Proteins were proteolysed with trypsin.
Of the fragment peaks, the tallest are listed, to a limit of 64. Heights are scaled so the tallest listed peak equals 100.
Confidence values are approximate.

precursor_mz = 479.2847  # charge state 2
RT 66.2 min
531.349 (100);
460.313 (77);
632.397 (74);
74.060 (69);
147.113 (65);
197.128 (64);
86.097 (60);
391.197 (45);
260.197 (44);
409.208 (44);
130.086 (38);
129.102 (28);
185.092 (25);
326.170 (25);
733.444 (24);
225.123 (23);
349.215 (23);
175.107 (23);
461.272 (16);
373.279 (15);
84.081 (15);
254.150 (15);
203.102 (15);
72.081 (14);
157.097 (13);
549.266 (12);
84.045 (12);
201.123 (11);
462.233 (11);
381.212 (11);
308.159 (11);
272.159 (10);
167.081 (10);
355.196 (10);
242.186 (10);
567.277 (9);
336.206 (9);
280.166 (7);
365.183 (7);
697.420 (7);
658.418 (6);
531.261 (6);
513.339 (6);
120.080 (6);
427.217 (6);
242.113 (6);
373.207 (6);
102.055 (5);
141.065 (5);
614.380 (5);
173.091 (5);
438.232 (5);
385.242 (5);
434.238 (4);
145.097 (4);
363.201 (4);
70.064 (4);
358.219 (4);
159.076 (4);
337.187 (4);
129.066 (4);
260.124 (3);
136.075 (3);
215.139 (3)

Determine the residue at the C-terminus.
That is lysine (K).

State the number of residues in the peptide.
It has 9 residues.

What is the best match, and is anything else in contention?
* (pyro)-QLTTASLLK [confident]

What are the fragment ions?
y5	531.35
y4	460.31
y6	632.40
imm T	74.06
y1	147.11
a2	197.13
imm L/I	86.10
y2	260.20
b4-H2O	409.21
y1-NH3	130.09
y1-H2O	129.10
TT-H2O internal	185.09
b3	326.17
y7	733.44
b2	225.12
TT-CO internal	175.11
y3	373.28
imm K-NH3	84.08
ASL-H2O internal	254.15
TT internal	203.10
a1	84.05
SL internal	201.12
b3-H2O	308.16
ASL internal	272.16
y2-H2O	242.19
b6-H2O	567.28
y5-H2O	513.34
b4	427.22
TAS-H2O internal	242.11
TASL internal	373.21
AS-H2O internal	141.07
y6-H2O	614.38
TA internal	173.09
ASLL internal	385.24
TA-CO internal	145.10
y7-H2O++	358.22
AS internal	159.08
TAS internal	260.12
LT internal	215.14

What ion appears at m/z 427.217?
The ion b4 gives the peak at m/z 427.217; it corresponds to the first 4 residues (QLTT), charge 1+.